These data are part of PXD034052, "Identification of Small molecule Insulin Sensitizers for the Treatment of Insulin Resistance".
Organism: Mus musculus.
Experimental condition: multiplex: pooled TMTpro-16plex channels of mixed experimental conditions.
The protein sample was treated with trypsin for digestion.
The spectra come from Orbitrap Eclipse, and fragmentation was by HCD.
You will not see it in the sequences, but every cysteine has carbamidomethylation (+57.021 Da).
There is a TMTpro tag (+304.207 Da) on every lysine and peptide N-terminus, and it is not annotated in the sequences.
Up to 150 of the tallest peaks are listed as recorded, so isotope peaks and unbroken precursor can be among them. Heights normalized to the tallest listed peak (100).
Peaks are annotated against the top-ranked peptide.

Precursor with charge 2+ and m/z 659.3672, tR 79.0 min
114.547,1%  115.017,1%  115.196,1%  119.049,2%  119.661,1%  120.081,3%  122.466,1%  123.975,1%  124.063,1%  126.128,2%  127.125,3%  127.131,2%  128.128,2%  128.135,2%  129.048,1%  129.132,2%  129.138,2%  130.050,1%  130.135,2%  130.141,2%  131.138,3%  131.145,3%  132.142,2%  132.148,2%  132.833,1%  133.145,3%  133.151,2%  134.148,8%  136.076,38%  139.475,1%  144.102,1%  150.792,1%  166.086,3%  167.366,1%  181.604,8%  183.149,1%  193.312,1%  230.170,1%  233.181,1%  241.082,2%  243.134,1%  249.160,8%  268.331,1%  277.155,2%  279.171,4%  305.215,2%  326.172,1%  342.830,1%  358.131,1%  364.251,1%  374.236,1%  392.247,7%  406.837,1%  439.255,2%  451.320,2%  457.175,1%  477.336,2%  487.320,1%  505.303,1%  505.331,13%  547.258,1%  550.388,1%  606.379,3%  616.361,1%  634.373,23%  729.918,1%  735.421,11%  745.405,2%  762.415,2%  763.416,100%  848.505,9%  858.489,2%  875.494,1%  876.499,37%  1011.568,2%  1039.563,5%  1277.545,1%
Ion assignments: y1 +F (166.086) | y2 +L (279.171) | b1 +S (392.247) | b2 +L (505.331) | b3 +E (634.373) | b4 +E (763.416) | b5 +I (876.499) | b6 +Y (1039.563) | b2-H2O (487.320) | b3-H2O (616.361) | b4-H2O (745.405) | b5-H2O (858.489) | a1 (364.251) | a2 (477.336) | a3 (606.379) | a4 (735.421) | a5 (848.505) | a6 (1011.568) | internal LE (243.134) | internal IY-CO (249.160) | internal IY (277.155) | imm. F (120.081) | imm. Y (136.076) | intact tag (305.215) | reporter (126.128) | reporter (127.125) | reporter (127.131) | reporter (128.128) | reporter (128.135) | reporter (129.132) | reporter (129.138) | reporter (130.135) | reporter (130.141) | reporter (131.138) | reporter (131.145) | reporter (132.142) | reporter (132.148) | reporter (133.145) | reporter (133.151) | reporter (134.148)
Candidate sequences:
1. SLEEIYLF (0.99)
Elemental formula: C57[13C]7H97N9[15N]2O18 | Precursor error: +0.7 ppm | Share of listed intensity explained: 89% | Cleavages seen: 7 of 7 | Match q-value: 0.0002 | From protein: Small ribosomal subunit protein uS5 (Rps2, P25444) | Position in protein: 77-84 | Protein's organism: Mus musculus | Order not shown by the fragments: none